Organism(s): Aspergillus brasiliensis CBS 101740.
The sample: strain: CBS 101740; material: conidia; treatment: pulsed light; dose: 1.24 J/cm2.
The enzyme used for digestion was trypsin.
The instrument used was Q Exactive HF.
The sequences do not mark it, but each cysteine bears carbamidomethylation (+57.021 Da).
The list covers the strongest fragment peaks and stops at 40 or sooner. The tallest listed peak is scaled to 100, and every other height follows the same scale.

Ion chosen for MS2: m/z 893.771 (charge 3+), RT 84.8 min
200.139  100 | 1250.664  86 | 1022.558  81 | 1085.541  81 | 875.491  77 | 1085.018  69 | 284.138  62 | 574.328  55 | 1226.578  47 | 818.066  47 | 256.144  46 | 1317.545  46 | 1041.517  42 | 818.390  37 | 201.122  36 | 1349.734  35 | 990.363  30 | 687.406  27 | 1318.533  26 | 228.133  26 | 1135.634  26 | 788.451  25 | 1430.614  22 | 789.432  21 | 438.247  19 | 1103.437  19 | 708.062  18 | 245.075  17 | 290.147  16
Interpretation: NLPWSTCNEDLVDLFSTIGKVDR [confident]
Formula: C117H183N31O39S
Backbone bonds with an ion: 13 of 22
Annotation:
m/z 290.147: y2
m/z 574.328: y5
m/z 687.406: y6
m/z 788.451: y7
m/z 875.491: y8
m/z 438.247: y8++
m/z 1022.558: y9
m/z 1135.634: y10
m/z 1250.664: y11
m/z 1349.734: y12
m/z 789.432: y14++
m/z 1041.517: y18++
m/z 1085.018: y19++
m/z 1226.578: y21++
m/z 228.133: b2
m/z 200.139: a2
m/z 245.075: internal ED
m/z 256.144: internal PW-CO
m/z 284.138: internal PW